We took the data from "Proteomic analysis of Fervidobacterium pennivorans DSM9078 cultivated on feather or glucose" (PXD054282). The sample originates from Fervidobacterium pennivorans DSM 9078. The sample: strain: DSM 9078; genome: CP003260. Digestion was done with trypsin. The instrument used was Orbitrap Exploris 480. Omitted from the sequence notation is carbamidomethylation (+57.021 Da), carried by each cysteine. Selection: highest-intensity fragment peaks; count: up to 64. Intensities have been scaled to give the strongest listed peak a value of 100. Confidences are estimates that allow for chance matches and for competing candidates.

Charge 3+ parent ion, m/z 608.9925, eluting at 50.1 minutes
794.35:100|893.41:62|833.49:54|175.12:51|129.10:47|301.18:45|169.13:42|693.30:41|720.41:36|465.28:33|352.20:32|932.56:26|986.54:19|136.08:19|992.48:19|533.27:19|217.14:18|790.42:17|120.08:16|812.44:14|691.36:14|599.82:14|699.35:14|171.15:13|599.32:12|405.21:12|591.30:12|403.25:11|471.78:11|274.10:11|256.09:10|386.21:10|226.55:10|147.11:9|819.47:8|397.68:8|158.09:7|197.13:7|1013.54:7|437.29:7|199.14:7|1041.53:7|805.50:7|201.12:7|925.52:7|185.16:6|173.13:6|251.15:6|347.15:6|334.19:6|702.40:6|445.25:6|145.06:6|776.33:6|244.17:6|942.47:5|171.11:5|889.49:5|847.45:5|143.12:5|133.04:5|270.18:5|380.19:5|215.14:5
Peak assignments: 175.12: y1 +R, 405.21: y3 +TE, 533.27: y4 +Q, 693.30: y5 +C, 347.15: y5 2+, 794.35: y6 +T, 397.68: y6 2+, 893.41: y7 +V, 992.48: y8 +V, 215.14: b2 +IT, 352.20: b3 +H, 465.28: b4 +L, 720.41: b7 +PTG, 833.49: b8 +I, 932.56: b9 +V, 158.09: y1-NH3, 776.33: y6-H2O, 197.13: b2-H2O, 334.19: b3-H2O, 437.29: a4, 143.12: GI-CO internal, 171.11: GI internal, 171.15: VV-CO internal, 173.13: VT-CO internal, 199.14: VV internal, 201.12: VT internal, 251.15: HL internal, 270.18: GIV internal, 133.04: imm. C(cam)
Likeliest peptide: ITHLPTGIVVTCQTER
Assignment confidence: 0.99
Modified residues: only the fixed ones
Chemical formula: C78H133N23O25S
Precursor error: -0.4 ppm
Matched intensity: 57%
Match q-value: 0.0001
Neutral mass: 1823.956 Da
Order not shown by the fragments: I1-T2, P5-G7, T14-E15